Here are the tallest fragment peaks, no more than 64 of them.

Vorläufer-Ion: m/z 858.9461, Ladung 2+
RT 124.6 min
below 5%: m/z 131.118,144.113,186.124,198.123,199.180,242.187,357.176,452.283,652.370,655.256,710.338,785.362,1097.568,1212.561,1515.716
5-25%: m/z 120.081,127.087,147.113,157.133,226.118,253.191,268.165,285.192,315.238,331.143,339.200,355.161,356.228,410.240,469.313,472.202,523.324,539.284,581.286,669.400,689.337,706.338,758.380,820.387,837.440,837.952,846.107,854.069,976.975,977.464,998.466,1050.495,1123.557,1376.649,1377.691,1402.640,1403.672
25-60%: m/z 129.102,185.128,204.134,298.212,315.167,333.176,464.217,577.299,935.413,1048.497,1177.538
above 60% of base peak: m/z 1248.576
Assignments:
y1: 147.113
y2: 204.134
y3: 333.176
y4: 464.217
y5: 577.299
y6: 706.338
y7: 820.387
y8: 935.413
y9: 1048.497
y10: 1177.538
y11: 1248.576
y12^2: 710.338
b2: 185.128
b3: 298.212
b4: 469.313
y1-18: 129.102
y2-18: 186.124
y3-18: 315.167
y12-17: 1402.640
b4-17: 452.283
b5-17: 523.324
b6-17: 652.370
b10-17: 1123.557
a2: 157.133
internal IK(carb): 285.192
internal IK(carb)A: 356.228
internal NEL: 357.176
internal ELDN: 472.202
Candidates:
  ALIK(carb)AELDNELMEGK	95%
Modifications: carbamylation on K4; Formula: C73H125N19O26S; Monoisotopic mass: 1715.8764 Da; Precursor error: +0.7 ppm; Backbone bonds with an ion: 13 of 14; Protein: Serine/threonine-protein kinase PRP4 homolog (PRP4K, Q13523); Protein's organism: Homo sapiens; Observed mass: 1715.878 Da

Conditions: The biological material was derived from Homo sapiens. Proteins were subjected to digestion with trypsin. The experiment used HCD for fragmentation.